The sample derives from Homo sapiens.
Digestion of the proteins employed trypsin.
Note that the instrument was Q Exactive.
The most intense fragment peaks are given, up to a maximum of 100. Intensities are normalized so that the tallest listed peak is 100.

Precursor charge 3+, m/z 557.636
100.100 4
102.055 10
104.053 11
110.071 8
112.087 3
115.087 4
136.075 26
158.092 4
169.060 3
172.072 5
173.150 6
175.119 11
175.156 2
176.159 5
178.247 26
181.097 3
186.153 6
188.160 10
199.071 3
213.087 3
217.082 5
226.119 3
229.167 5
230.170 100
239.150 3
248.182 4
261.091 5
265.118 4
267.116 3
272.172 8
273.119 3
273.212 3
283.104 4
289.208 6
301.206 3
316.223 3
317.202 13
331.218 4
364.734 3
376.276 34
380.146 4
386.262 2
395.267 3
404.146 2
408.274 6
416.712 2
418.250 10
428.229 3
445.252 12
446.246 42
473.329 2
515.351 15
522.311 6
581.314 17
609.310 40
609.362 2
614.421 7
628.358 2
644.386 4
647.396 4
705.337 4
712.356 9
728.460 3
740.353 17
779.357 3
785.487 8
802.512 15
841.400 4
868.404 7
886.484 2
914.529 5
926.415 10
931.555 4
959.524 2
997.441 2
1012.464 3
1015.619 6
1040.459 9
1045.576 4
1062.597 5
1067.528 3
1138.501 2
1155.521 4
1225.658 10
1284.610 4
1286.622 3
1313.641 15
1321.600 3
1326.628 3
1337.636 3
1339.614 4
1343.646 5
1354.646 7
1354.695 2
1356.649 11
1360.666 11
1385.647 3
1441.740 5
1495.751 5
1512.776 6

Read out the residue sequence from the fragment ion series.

A precursor at m/z 557.636 with charge 3+ means a neutral mass of 1669.886 Da.

From a start of water plus a proton (19.018), the y ions read from the C-terminal end:
y1 376.276: +357.258 = K(+229.16)
y 802.512: +426.236 = a gap of unknown composition
y 931.555: +129.043 = E
y 1062.597: +131.042 = M
y 1225.658: +163.061 = Y
y 1354.695: +129.037 = E
Difference between MH+ and the last y ion: 316.20 = S with the terminal +229.16

b series (read from the N-terminus; start 1.007, a proton):
b1 317.202: +316.195 = S with the terminal +229.16
b2 446.246: +129.044 = E
b3 609.310: +163.064 = Y
b4 740.353: +131.043 = M
b 926.415: +186.062 = a gap that fits W, or A + D, or E + G (order open)
b 1040.459: +114.044 = N
Mass difference, last b ion to MH+ minus H2O: 612.42 = a gap of unknown composition

Across the two ladders, b 926.415 to the complement of y 802.512: 57.03 = G
Across the two ladders, b 1040.459 to the complement of y 376.276: 255.17 = a gap that fits R + V (order open)

Reading, N- to C-terminus: [TMT6plex]-SEYMEGN(255.17 Da)K[TMT6plex] (unresolved stretches are given as masses).

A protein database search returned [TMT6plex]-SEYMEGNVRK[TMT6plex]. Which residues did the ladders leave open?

The gap of 255.17 is VR, calculated 255.170.
The whole peptide comes to 1669.886 Da, against 1669.886 measured.

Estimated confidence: high, 99%
Ions assigned: 102.055 (immonium E) | 104.053 (immonium M) | 112.087 (immonium R-NH3) | 136.075 (immonium Y) | 172.072 (internal GN) | 230.170 (whole tag) | 261.091 (internal ME) | 289.208 (a1) | 317.202 (b1) | 364.734 (y4-NH3++) | 376.276 (y1) | 418.250 (a2) | 446.246 (b2) | 515.351 (y2-NH3) | 581.314 (a3) | 609.310 (b3) | 614.421 (y3-NH3) | 712.356 (a4) | 728.460 (y4-NH3) | 740.353 (b4) | 785.487 (y5-NH3) | 802.512 (y5) | 914.529 (y6-NH3) | 926.415 (b6) | 931.555 (y6) | 1012.464 (a7) | 1040.459 (b7) | 1045.576 (y7-NH3) | 1062.597 (y7) | 1225.658 (y8) | 1354.695 (y9)